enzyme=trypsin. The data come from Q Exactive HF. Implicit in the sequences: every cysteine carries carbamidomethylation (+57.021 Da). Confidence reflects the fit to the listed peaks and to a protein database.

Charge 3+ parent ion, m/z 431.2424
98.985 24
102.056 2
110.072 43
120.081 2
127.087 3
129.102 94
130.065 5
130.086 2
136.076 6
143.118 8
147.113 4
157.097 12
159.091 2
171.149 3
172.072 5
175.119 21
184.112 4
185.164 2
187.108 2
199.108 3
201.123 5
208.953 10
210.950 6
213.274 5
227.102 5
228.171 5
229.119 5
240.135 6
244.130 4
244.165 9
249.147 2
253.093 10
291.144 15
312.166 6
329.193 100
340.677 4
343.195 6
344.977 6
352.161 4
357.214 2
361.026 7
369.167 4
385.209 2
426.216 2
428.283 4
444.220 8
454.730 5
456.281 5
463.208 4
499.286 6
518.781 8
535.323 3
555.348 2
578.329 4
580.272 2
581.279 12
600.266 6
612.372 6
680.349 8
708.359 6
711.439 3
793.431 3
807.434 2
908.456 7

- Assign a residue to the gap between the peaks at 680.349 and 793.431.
  Gap of 113.082 observed, consistent with residue mass 113.084 for leucine or isoleucine (L/I).

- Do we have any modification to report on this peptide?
  No modifications to list.

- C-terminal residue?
  Arginine, symbol R.

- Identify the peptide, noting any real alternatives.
  1) GVVKDIVHDPGR (99%)

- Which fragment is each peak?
  175.119 = y1, 329.193 = y3, 444.220 = y4, 581.279 = y5, 291.144 = y5^2+, 680.349 = y6, 340.677 = y6^2+, 793.431 = y7, 908.456 = y8, 454.730 = y8^2+, 518.781 = y9^2+, 157.097 = b2, 499.286 = b5, 612.372 = b6, 711.439 = b7, 312.166 = y3-NH3, 129.102 = a2, 228.171 = a3, 201.123 = int DI-CO, 229.119 = int DI, 244.130 = int KD, 253.093 = int HD, 343.195 = int VKD, 352.161 = int VHD, 357.214 = int KDI, 456.281 = int VKDI, 110.072 = Imm-H